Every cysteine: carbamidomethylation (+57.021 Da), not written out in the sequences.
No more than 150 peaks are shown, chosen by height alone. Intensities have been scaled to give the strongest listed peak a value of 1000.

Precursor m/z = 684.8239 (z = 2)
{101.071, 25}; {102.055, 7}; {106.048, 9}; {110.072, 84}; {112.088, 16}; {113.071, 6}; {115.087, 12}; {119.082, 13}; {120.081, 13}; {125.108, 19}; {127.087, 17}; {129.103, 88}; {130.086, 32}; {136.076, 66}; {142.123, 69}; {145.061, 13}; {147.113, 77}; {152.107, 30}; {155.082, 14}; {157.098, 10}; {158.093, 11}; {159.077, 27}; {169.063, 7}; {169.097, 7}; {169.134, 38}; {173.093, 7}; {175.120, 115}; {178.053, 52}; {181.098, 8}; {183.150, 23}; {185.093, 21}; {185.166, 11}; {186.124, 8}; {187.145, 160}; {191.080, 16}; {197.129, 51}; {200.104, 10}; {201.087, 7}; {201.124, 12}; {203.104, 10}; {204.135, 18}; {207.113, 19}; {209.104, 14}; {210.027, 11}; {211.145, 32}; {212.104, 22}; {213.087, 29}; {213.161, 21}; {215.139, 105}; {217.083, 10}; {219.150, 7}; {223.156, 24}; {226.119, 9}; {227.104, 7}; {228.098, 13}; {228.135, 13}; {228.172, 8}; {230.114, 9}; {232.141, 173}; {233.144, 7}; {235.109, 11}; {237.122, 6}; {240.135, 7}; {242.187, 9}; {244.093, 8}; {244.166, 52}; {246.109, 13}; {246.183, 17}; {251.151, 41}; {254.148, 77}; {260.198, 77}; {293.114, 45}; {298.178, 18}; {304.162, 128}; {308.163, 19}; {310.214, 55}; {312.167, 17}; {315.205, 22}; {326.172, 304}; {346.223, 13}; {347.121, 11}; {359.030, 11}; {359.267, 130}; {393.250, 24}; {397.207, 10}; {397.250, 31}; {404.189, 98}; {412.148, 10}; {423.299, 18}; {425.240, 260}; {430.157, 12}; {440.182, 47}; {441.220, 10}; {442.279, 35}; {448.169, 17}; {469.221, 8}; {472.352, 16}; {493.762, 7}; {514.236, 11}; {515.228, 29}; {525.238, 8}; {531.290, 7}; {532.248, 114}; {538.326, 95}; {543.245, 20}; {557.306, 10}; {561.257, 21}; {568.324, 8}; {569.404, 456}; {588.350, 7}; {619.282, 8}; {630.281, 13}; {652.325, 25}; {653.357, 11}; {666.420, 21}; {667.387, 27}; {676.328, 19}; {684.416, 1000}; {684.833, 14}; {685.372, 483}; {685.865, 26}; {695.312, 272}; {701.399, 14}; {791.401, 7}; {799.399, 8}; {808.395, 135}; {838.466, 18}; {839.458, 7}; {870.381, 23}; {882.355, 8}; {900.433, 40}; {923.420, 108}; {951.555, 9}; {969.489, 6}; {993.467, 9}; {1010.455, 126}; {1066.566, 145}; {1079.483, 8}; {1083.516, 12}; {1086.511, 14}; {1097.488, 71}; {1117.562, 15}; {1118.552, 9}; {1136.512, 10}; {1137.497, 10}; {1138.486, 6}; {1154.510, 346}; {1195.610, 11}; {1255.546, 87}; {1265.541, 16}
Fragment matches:
y1 +R: 175.120
y2 +G: 232.141
y4 +GD: 404.189
y5 +Q: 532.248
y6 +Y: 695.312
y7 +L: 808.395
y8 +D: 923.420
y9 +S: 1010.455
y10 +S: 1097.488
y11 +G: 1154.510
y12 +T: 1255.546
b2 +LT: 215.139
b6: 561.257
y1-NH3: 158.093
y5-H2O: 514.236
y10-H2O: 1079.483
y12-H2O++: 619.282
b2-H2O: 197.129
b3-H2O: 254.148
b6-H2O: 543.245
a2: 187.145
a3: 244.166
internal GS: 145.061
internal TG: 159.077
internal TGS-H2O: 228.098
internal TGS: 246.109
internal GSSD: 347.121
immonium Q: 101.071
immonium R-NH3: 112.088
immonium Y: 136.076
y2 isotope: 233.144
Candidate: LTGSSDLYQGDGR
Probability correct: 99%
PTMs: none; Monoisotopic mass: 1367.6317 Da; Mass error: +1.1 ppm; Matched intensity: 32%; Bonds covered: 11 of 12; Protein: Glycogen debranching enzyme (glgX2, A0ABY3YVZ3); Protein positions: 426-438; Taxon: Streptomyces rimosus

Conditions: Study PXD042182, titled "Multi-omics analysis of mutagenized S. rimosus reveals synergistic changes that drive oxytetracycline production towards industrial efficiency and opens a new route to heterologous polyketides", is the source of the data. Sample origin: Streptomyces rimosus subsp. rimosus. Recorded for this sample: material: cells. Digestion protease: trypsin. Recorded on Q Exactive HF. Where isotope peaks gave a fragment's charge, it was converted to its singly charged m/z.